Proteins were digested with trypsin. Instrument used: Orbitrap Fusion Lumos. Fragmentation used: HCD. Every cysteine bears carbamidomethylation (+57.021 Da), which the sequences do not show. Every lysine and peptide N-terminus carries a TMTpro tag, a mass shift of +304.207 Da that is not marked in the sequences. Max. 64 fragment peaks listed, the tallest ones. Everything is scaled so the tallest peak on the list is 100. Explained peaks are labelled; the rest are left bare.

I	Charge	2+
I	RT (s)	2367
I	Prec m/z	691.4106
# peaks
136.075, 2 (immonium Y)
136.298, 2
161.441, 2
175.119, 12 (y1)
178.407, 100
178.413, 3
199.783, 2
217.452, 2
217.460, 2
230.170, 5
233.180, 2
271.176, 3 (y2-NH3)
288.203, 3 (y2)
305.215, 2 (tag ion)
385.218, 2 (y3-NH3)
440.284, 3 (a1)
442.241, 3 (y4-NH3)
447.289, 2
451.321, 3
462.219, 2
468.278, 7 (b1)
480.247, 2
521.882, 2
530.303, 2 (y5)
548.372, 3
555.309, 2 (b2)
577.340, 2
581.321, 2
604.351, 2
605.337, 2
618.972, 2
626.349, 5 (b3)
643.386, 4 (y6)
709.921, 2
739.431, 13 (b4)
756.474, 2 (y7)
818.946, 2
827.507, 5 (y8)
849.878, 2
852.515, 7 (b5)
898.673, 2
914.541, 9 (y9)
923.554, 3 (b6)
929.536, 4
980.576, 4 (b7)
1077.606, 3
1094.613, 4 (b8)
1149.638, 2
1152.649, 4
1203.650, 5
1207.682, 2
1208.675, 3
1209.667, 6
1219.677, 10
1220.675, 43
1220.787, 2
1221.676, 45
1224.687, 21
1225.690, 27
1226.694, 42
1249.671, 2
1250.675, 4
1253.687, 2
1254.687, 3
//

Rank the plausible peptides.
  YSALLAGNLR	firm, 99%

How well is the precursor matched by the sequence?
Error in ppm: +1.2 (calculated m/z 691.4098).